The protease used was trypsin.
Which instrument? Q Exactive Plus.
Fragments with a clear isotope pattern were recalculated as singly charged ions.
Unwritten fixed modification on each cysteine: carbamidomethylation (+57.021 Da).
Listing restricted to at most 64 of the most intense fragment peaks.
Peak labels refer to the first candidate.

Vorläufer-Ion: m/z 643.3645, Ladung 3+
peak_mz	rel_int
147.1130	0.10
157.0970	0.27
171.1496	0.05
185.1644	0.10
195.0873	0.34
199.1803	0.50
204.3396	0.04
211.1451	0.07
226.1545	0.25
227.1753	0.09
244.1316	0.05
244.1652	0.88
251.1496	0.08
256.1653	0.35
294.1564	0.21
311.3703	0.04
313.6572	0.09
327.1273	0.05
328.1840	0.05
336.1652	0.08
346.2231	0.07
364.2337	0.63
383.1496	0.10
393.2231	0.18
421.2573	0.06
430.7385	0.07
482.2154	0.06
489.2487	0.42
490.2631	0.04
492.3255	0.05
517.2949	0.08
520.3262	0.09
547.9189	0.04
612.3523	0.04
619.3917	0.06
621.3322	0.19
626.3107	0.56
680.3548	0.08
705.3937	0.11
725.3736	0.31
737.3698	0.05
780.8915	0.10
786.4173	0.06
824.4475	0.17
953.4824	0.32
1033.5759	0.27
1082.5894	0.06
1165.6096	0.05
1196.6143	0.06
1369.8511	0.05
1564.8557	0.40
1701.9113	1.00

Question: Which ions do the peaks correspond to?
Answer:
- 147.1130: y1+
- 244.1652: y2+
- 489.2487: y5+
- 626.3107: y6+
- 313.6572: y6++
- 725.3736: y7+
- 824.4475: y8+
- 953.4824: y9+
- 1196.6143: y11+
- 1564.8557: y15+
- 1701.9113: y16+
- 227.1753: b2+
- 364.2337: b3+
- 421.2573: b4+
- 520.3262: b5+
- 619.3917: b6+
- 226.1545: y2-H2O+
- 346.2231: b3-H2O+
- 199.1803: a2+
- 492.3255: a5+
- 157.0970: GV internal
- 195.0873: HG internal
- 244.1316: DK internal
- 251.1496: IH internal
- 256.1653: GVV internal
- 294.1564: HGV internal
- 328.1840: VLD internal
- 383.1496: HGGM internal
- 393.2231: HGVV internal

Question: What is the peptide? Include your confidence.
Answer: LIHGVVLDKEVVHGGMPK (confidence 99%)

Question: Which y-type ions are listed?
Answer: y1, y2, y5, y6, y7, y8, y9, y11, y15 and y16.